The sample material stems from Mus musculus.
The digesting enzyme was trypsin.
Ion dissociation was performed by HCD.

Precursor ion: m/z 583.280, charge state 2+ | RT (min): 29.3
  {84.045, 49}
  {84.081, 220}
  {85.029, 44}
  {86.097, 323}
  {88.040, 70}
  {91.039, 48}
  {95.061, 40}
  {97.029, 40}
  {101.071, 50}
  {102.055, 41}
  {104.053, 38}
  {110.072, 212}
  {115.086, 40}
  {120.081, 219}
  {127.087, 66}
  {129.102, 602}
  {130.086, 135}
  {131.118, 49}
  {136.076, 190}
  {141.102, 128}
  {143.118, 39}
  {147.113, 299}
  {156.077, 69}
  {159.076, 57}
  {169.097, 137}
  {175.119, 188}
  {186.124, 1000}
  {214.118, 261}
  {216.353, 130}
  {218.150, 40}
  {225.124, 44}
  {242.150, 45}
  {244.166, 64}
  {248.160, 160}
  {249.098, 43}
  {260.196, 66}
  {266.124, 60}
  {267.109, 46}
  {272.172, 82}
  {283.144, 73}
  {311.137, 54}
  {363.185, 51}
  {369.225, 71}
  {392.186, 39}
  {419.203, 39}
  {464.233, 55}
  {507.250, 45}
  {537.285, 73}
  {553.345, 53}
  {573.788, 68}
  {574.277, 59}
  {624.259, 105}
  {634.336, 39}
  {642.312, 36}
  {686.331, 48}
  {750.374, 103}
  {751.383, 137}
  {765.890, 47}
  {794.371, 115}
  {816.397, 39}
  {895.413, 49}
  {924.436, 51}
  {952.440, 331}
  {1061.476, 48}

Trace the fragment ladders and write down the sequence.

The neutral mass is 1164.545 Da for the 2+ precursor at m/z 583.280.

y ladder as read from the C-terminus, with water plus a proton (19.018) as the base:
y1 147.113: +128.095 = K
y2 248.160: +101.047 = T
y3 363.185: +115.025 = D
y4 464.233: +101.048 = T
y5 624.259: +160.026 = C(+57.02)
y7 794.371: +170.112 = possibly A + V, or G + L/I (order not shown)
y8 895.413: +101.042 = T
y9 952.440: +57.027 = G
Beyond the last y ion, up to the whole peptide (MH+): 213.11 = possibly G + R, or N + V (order not shown)

Reading, N- to C-terminus: [gap 213.11]GT[gap 170.112]C(+57.02)TDTK (unresolved stretches are given as masses).

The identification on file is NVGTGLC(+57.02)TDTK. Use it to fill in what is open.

NV accounts for the 213.11 gap (calc. 213.111).
GL accounts for the 170.112 gap (calc. 170.106).
The peptide's calculated mass is 1164.544 Da.

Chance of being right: 0.99
Fragment ions: 84.081 -> imm K-NH3; 86.097 -> imm L/I; 88.040 -> imm D; 129.102 -> y1-H2O; 130.086 -> y1-NH3; 147.113 -> y1; 159.076 -> internal GT; 186.124 -> a2; 214.118 -> b2; 248.160 -> y2; 363.185 -> y3; 464.233 -> y4; 574.277 -> precursor-H2O++; 624.259 -> y5; 794.371 -> y7; 895.413 -> y8; 952.440 -> y9